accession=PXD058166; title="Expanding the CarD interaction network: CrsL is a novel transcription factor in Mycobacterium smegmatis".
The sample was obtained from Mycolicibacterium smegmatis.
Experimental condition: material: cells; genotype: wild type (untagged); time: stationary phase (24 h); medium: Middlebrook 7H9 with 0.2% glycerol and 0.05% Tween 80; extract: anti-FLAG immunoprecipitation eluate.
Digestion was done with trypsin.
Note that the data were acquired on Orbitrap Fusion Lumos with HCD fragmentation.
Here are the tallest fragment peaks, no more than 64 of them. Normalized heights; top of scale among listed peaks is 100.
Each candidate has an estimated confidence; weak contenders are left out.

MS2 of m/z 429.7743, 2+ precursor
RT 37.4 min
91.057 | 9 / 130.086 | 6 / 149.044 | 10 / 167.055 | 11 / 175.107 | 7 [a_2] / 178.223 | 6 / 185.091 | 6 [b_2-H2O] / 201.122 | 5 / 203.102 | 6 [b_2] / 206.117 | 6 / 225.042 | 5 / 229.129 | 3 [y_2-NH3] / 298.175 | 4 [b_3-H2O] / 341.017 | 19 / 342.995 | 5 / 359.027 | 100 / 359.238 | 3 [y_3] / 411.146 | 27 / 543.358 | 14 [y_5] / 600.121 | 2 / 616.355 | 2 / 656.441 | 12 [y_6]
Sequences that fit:
* TTLLALAR 90%
Formula: C38H71N11O11 | Backbone bonds with an ion: 3 of 7 | Observed mass: 857.534 Da | Residues the ladder does not order: L4-A5, L6-R8